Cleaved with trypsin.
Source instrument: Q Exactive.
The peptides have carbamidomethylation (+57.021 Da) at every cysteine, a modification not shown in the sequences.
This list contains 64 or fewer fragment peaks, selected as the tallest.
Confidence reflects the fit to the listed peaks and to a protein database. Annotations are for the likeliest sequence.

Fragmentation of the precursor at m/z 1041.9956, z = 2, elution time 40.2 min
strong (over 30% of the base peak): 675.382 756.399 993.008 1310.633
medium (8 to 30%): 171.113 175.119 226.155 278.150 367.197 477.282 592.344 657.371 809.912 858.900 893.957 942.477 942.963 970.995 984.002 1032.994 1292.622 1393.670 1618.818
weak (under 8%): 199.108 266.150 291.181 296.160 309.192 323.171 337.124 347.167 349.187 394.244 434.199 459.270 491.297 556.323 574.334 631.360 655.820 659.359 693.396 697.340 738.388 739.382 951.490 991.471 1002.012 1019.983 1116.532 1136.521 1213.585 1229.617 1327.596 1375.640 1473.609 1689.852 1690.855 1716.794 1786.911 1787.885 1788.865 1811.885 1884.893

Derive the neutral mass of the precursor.
2081.977 Da; that is (m/z − 1.00728) times 2.

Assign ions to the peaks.
y(1) +R = 175.119; y(3) +GD = 347.167; y(4) +S = 434.199; y(7) +PPK = 756.399; y(11) = 1116.532; y(12) +P = 1213.585; y(13) +P = 1310.633; y(13)++ = 655.820; y(16) +PKT(+79.97) = 1716.794; y(16)++ = 858.900; y(18) +PA = 1884.893; y(19)++ +P = 991.471; b(2) +TP = 199.108; b(3) +P = 296.160; b(4) +A = 367.197; b(6) +PK = 592.344; b(13) = 1327.596; y(7)-H2O = 738.388; y(13)-H2O = 1292.622; y(14)-H3PO4 = 1393.670; y(14)-H3PO4++ = 697.340; y(16)-H3PO4 = 1618.818; y(16)-H3PO4++ = 809.912; y(17)-H3PO4 = 1689.852; y(18)-H3PO4 = 1786.911; y(18)-H3PO4++ = 893.957; b(3)-H2O = 278.150; b(4)-H2O = 349.187; b(6)-H2O = 574.334; b(7)-H3PO4 = 675.382; b(13)-H3PO4 = 1229.617; a(2) = 171.113; parent-H3PO4++ = 993.008; parent-H2O++ = 1032.994; int PK = 226.155; int PPA = 266.150; int PAPK = 394.244; int PPAPK = 491.297; y(17)-H3PO4 isotope = 1690.855

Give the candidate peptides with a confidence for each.
TPPAPKT(+79.97)PPSSGEPPKSGDR (prob. 99%)

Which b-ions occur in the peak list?
b2, b3, b4, b6 and b13.

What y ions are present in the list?
y1, y3, y4, y7, y11, y12, y13, y16, y18 and y19.

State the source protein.
Isoform Tau-C of Microtubule-associated protein tau (MAPT, P57786-3, Macaca mulatta), residues 117 to 136 (not unique: other genes encoding it, 1).